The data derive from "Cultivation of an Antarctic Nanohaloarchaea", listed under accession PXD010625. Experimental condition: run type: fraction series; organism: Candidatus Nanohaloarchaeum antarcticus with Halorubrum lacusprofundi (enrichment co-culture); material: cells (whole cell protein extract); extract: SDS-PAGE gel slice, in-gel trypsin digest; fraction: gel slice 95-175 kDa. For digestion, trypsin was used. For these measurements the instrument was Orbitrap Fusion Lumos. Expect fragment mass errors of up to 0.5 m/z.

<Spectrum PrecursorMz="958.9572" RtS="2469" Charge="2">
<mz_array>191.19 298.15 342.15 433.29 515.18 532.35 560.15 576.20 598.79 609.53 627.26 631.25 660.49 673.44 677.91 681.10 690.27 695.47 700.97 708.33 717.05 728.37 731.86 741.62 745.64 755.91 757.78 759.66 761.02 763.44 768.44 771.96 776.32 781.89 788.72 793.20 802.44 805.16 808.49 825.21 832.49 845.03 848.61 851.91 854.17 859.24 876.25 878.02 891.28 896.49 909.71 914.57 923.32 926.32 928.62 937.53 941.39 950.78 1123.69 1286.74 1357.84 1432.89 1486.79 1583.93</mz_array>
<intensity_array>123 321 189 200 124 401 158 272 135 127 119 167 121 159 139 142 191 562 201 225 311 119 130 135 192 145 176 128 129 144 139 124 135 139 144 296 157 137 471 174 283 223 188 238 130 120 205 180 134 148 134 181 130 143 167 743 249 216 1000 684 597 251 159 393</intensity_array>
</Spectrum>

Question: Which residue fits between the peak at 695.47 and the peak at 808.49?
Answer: The gap amounts to 113.02; the matching residue is leucine or isoleucine (L/I) at residue mass 113.08.

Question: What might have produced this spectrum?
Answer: AFDPEAYWELYGNLTK
ID confidence: 99%

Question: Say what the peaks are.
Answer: a2 at 191.19, y5 at 532.35, b6 at 631.25, y6 at 695.47, b7-18 at 776.32, y7 at 808.49, y8 at 937.53, y9 at 1123.69, y10 at 1286.74, y11 at 1357.84, y12 at 1486.79, y13 at 1583.93